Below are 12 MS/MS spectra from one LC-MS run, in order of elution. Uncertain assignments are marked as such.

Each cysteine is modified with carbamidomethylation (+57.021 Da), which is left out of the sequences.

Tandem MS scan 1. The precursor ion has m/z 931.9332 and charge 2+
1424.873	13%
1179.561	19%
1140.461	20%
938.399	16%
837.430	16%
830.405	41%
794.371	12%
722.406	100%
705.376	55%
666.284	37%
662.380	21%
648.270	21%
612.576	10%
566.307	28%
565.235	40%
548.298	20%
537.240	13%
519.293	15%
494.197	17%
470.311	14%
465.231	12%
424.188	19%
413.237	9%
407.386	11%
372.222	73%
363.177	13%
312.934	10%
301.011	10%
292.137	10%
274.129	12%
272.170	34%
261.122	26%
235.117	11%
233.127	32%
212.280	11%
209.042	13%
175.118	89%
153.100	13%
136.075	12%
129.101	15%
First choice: SDGPHATPFDDPFFRR picked at isotope +1 - 90%
Explained intensity: 54%
Protein match: Putative periplasmic serine endoprotease DegP-like (NITMOv2_3472, A0A0K2GG75)
Interpreted peaks: y1 at 175.12 | y5 at 722.41 | y6 at 837.43 | y14^2 at 830.41 | b5 at 494.20 | b6 at 565.24 | b7 at 666.28 | b11 at 1140.46 | y5-NH3 at 705.38 | y9-NH3 at 1179.56 | b7-H2O at 648.27 | a6 at 537.24 | int. PH at 235.12 | int. GPH at 292.14 | int. GPHA at 363.18 | int. PFFR at 548.30

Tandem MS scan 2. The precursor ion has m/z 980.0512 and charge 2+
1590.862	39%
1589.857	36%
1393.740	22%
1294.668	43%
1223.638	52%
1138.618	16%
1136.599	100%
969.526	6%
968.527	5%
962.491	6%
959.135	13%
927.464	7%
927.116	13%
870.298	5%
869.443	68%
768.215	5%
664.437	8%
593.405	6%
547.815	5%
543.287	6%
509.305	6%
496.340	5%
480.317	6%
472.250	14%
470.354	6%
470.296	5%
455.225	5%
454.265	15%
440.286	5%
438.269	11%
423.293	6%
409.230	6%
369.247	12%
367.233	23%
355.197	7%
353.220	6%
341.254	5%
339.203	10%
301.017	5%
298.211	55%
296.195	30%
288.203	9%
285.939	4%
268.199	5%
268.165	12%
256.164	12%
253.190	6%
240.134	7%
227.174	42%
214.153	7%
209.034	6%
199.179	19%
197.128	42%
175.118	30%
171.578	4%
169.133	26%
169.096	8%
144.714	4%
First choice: LLAAPVVASPAVPAASAPAER picked at isotope +1 - 99%
Explained intensity: 79%
Protein match: Bifunctional protein PutA (putA, A0A0K2GCA8)
Interpreted peaks: y1 at 175.12 | y4 at 472.25 | y5 at 543.29 | y9 at 869.44 | y12 at 1136.60 | y13 at 1223.64 | y14 at 1294.67 | y15 at 1393.74 | y17 at 1589.86 | b2 at 227.17 | b3 at 298.21 | b4 at 369.25 | b7 at 664.44 | y4-NH3 at 455.23 | a2 at 199.18 | a4 at 341.25 | int. AP at 169.10 | int. PV-CO at 169.13 | int. PV at 197.13 | int. AAP at 240.13 | int. LAA at 256.16 | int. APV at 268.17 | int. PVV at 296.20 | int. AAPV at 339.20 | int. VASP at 355.20 | int. APVV at 367.23 | int. PVVAS at 454.27 | y17 13C at 1590.86

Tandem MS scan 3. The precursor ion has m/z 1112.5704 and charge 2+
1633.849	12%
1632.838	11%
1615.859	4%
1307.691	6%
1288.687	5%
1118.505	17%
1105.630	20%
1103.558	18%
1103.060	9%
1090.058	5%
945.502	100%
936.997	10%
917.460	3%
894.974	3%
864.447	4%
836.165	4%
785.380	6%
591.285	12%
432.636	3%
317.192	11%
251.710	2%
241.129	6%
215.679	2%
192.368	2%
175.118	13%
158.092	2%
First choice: AFDTRPVESDKLASLFEAAR picked at isotope +1 - 90%
Explained intensity: 85%
Protein match: Nitroreductase (NITMOv2_0027, A0A0K2G684)
Interpreted peaks: y1 at 175.12 | y3 at 317.19 | y8 at 864.45 | y10 at 1105.63 | y12 at 1307.69 | y15 at 1632.84 | y16^2 at 894.97 | y17^2 at 945.50 | b5 at 591.29 | b10 at 1118.51 | y1-NH3 at 158.09 | y17-NH3^2 at 937.00 | p-H2O^2 at 1103.06 | p-NH3^2 at 1103.56 | y15 13C at 1633.85

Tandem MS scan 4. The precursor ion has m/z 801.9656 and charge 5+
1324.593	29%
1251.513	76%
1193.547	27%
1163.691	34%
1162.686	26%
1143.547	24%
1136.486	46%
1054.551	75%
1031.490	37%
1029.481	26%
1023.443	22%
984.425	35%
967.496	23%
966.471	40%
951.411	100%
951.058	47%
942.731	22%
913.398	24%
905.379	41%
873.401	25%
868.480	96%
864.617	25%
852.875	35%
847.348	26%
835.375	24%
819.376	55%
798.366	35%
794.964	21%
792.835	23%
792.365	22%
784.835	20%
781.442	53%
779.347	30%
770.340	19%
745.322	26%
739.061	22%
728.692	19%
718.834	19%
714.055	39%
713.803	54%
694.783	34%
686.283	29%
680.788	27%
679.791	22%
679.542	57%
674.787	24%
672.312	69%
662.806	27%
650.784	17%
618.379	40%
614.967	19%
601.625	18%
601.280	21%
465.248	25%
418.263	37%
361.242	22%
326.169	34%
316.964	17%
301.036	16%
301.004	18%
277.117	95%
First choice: DRPMTAFMADDHMTVTHDDSARPDHVWSYSLGLTK picked at isotope +2 - 90%
Explained intensity: 38%
Protein match: DUF4261 domain-containing protein (NITMOv2_4327, A0A0K2GIA8)
Interpreted peaks: y3 at 361.24 | y4 at 418.26 | y6 at 618.38 | y7 at 781.44 | y8 at 868.48 | y9 at 1054.55 | y17^2 at 966.47 | y19^3 at 728.69 | b5 at 601.28 | b6 at 672.31 | b7 at 819.38 | b10 at 1136.49 | b11 at 1251.51 | b12^2 at 694.78 | b24^3 at 905.38 | b25^3 at 951.06 | b12-NH3^2 at 686.28

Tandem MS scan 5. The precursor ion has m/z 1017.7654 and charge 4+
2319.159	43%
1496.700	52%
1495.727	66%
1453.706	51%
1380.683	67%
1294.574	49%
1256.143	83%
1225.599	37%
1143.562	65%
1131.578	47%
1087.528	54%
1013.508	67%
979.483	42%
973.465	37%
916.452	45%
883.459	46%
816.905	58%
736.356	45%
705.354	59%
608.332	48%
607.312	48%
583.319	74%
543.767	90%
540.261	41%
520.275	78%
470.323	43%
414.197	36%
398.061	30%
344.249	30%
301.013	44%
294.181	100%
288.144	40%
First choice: APHHSISDAGLVGGGTVPKPGEVSLAHN(deam)GVLFLDESPEFK picked at isotope +1 - 90%
Explained intensity: 47%
Protein match: AAA+ ATPase domain-containing protein (NITMOv2_2237, A0A0K2GCH9)
Interpreted peaks: y2 at 294.18 | y4 at 520.28 | y5 at 607.31 | y6 at 736.36 | y12 at 1380.68 | y13 at 1495.73 | y14^2 at 816.91 | y21^2 at 1143.56 | y23^2 at 1256.14 | b10 at 973.47 | b11^2 at 543.77 | b3-H2O at 288.14 | b8-H2O^2 at 414.20

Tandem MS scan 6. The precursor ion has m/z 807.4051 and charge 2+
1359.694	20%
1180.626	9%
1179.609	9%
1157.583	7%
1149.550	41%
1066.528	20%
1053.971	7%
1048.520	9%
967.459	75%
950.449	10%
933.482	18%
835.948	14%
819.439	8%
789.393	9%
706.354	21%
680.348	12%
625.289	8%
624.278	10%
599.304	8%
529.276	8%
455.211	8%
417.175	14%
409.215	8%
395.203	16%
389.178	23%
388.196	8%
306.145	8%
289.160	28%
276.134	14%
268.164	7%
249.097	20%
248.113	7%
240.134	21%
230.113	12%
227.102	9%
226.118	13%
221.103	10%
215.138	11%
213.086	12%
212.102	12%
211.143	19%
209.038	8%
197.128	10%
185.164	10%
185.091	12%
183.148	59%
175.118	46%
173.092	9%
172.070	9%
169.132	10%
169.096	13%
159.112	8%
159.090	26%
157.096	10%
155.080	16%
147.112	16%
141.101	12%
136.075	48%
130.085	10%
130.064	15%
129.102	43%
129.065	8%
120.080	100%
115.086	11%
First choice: QTGFLVPFVGYDNR picked at isotope +1 - 99%
Explained intensity: 36%
Protein match: LPS-assembly protein LptD (NITMOv2_1443, A0A0K2GA99)
Interpreted peaks: y1 at 175.12 | y2 at 289.16 | y8 at 967.46 | y9 at 1066.53 | y10 at 1179.61 | b2 at 230.11 | y9-H2O at 1048.52 | b2-H2O at 212.10 | b2-NH3 at 213.09 | b4-NH3 at 417.18 | b5-H2O at 529.28 | int. TGF at 306.15 | imm F at 120.08 | imm Y at 136.08

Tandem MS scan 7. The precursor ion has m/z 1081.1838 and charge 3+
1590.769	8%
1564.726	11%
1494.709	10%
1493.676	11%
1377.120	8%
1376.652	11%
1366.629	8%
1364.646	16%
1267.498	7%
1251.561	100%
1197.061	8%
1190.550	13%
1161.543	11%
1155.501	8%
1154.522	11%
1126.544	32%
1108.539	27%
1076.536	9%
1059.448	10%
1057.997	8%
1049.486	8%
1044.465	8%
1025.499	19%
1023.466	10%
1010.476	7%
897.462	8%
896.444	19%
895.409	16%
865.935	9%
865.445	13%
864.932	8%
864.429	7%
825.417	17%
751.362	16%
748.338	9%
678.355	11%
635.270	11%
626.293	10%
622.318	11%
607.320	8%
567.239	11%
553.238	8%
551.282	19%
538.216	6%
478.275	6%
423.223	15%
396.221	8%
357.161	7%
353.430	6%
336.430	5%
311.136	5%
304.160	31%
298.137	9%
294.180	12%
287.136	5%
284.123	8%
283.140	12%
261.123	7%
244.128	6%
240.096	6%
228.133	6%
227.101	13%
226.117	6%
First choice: VAGLHEAFAETPPVEQAELPMQFLSEDER picked at isotope +1 - 98%
Explained intensity: 60%
Protein match: DNA translocase FtsK 2 (ftsK, A0A0K2G7I9)
Interpreted peaks: y2 at 304.16 | y5 at 635.27 | y6 at 748.34 | y7 at 895.41 | y8 at 1023.47 | y9 at 1154.52 | y10 at 1251.56 | y10^2 at 626.29 | y11 at 1364.65 | y12 at 1493.68 | y13 at 1564.73 | y18^2 at 1058.00 | y19^2 at 1108.54 | b3 at 228.13 | b5 at 478.28 | b6 at 607.32 | b7 at 678.36 | b8 at 825.42 | b9 at 896.44 | b10 at 1025.50 | b11 at 1126.54 | y2-NH3 at 287.14 | y18-NH3^2 at 1049.49 | int. PPV at 294.18 | int. PPVE at 423.22 | int. PPVEQ at 551.28 | int. PPVEQA at 622.32

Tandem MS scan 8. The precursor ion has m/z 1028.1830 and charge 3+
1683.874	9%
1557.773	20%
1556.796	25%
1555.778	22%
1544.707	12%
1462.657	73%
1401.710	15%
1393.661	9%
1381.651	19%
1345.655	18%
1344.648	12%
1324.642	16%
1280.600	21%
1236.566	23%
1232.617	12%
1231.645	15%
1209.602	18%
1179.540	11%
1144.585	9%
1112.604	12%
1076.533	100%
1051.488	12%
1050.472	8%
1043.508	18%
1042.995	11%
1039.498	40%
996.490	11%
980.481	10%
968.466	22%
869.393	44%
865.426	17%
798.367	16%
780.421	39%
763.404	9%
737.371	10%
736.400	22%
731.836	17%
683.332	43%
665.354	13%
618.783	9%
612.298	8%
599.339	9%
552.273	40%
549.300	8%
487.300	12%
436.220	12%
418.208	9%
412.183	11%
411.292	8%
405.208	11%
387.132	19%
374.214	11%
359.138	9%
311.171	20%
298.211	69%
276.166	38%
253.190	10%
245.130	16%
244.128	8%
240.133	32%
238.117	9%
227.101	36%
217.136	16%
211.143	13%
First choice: TDPGPTTLNVPTGITAYGDGLAVADAWNHR picked at isotope +2 - 90%
Explained intensity: 30%
Interpreted peaks: y4 at 612.30 | y5 at 683.33 | y6 at 798.37 | y7 at 869.39 | y8 at 968.47 | y9 at 1039.50 | y11 at 1209.60 | y12 at 1324.64 | y13 at 1381.65 | y14 at 1544.71 | y20^2 at 1043.00 | b10 at 996.49 | b11-NH3 at 1076.53 | int. NVP at 311.17

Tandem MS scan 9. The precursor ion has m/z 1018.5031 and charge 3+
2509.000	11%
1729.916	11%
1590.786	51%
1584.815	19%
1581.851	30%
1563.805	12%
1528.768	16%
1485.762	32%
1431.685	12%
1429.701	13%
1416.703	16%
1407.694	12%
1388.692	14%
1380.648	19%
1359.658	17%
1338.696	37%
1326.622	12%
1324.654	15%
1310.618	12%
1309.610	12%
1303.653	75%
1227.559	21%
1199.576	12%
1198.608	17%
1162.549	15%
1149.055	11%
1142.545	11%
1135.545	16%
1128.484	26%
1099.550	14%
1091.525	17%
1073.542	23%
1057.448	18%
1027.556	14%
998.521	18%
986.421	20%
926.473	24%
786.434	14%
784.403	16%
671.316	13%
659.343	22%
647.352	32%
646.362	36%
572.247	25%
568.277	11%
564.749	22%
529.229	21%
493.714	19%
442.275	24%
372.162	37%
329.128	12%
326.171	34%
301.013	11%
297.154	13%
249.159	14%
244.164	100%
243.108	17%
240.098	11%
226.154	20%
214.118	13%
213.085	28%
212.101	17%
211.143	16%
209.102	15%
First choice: ITVNQPFYSENVNQLPAPNYDGFPLGR picked at isotope +3 - 55%
Interpreted peaks: y4 at 442.28 | y6 at 646.36 | y10 at 1135.55 | y10^2 at 568.28 | y12 at 1303.65 | y13 at 1416.70 | y21^2 at 1199.58 | b10-NH3 at 1162.55

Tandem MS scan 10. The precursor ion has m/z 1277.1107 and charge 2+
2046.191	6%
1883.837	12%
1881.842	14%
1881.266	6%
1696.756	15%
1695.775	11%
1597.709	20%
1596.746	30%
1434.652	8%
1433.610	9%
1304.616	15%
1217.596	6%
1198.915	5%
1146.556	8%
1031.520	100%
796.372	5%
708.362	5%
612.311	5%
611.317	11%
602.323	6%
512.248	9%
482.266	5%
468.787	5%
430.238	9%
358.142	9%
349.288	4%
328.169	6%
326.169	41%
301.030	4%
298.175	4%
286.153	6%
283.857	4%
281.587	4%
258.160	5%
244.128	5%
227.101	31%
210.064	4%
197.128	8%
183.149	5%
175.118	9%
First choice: ITMPEVWVYESADPNAFATGPTR picked at isotope +1 - 90%
Explained intensity: 70%
Protein match: Protease HtpX (htpX, A0A0K2G9D3)
Interpreted peaks: y1 at 175.12 | y4 at 430.24 | y6 at 602.32 | y10 at 1031.52 | y11 at 1146.56 | y12 at 1217.60 | y13 at 1304.62 | y15 at 1596.75 | y16 at 1695.78 | y17 at 1881.84 | y2-H2O at 258.16 | b2-H2O at 197.13 | b3-H2O at 328.17 | int. PE at 227.10 | int. VW at 286.15 | int. PEV at 326.17 | int. MPE at 358.14 | int. PEVW at 512.25 | int. PEVWV at 611.32

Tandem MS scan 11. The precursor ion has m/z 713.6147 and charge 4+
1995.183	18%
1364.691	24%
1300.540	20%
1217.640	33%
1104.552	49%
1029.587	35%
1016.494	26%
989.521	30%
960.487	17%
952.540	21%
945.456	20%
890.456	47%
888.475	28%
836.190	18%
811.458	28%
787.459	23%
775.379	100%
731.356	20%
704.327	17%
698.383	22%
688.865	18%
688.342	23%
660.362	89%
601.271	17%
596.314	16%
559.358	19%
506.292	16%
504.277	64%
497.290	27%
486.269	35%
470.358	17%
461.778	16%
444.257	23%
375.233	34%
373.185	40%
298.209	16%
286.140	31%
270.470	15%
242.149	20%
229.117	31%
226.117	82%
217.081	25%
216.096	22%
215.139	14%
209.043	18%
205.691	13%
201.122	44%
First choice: GTGISSDIESTIVPQFLSEIDGVESLR picked at isotope +2 - 90%
Explained intensity: 41%
Protein match: Proteasome-associated ATPase (arc, A0A0K2GG68)
Interpreted peaks: y3 at 375.23 | y4 at 504.28 | y6 at 660.36 | y7 at 775.38 | y8 at 888.48 | y10 at 1104.55 | y11 at 1217.64 | y12 at 1364.69 | b3 at 216.10 | b8 at 731.36 | y4-H2O at 486.27 | int. IDG at 286.14 | int. PQF at 373.19

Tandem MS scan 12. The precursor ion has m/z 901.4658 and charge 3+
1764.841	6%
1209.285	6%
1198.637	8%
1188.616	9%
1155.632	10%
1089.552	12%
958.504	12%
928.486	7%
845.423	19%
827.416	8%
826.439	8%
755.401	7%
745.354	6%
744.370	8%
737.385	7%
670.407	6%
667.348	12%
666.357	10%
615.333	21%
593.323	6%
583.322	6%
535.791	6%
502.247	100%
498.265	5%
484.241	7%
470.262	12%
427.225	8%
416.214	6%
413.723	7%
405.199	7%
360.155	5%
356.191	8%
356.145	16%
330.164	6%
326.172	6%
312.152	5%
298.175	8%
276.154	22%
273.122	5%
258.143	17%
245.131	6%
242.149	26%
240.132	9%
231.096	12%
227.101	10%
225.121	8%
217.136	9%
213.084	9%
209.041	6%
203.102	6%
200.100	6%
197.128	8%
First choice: LQNAASVAALMLTTEVMITEIPEEK - 99%
Explained intensity: 75%
Protein match: Chaperonin GroEL (groEL, A0A0K2G9S5)
Interpreted peaks: y2 at 276.15 | y3 at 405.20 | y3^2 at 203.10 | y4 at 502.25 | y5 at 615.33 | y6 at 744.37 | y7 at 845.42 | y8 at 958.50 | y9 at 1089.55 | y10 at 1188.62 | b2 at 242.15 | b3 at 356.19 | b4 at 427.23 | b5 at 498.27 | b8 at 755.40 | b9 at 826.44 | y2-H2O at 258.14 | y4-H2O at 484.24 | y7-H2O at 827.42 | b2-NH3 at 225.12 | b7-H2O at 666.36 | b7-NH3 at 667.35 | b8-H2O at 737.39 | int. TE-H2O at 213.08 | int. LM-CO at 217.14 | int. PE at 227.10 | int. TE at 231.10 | int. LM at 245.13 | int. TEV-H2O at 312.15 | int. TEV at 330.16 | int. PEE at 356.15 | int. EVM at 360.16

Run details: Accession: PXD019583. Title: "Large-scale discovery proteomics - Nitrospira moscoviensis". Origin (species): Nitrospira moscoviensis. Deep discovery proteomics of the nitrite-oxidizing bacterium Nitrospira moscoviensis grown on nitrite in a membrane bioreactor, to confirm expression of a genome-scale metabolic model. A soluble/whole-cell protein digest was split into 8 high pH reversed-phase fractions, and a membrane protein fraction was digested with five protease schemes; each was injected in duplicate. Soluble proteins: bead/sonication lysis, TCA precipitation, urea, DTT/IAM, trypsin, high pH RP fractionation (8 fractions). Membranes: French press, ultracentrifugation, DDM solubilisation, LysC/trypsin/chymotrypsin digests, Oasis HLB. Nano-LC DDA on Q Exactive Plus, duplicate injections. The sample: run type: fraction series; strain: M-1; genome: NZ_CP011801.1; material: cells; medium: NOB mineral salts medium with nitrite; setting: membrane bioreactor, steady state; extract: soluble protein fraction, high pH reversed-phase fractionated; fraction: high pH fraction 6. The protein sample was treated with trypsin for digestion.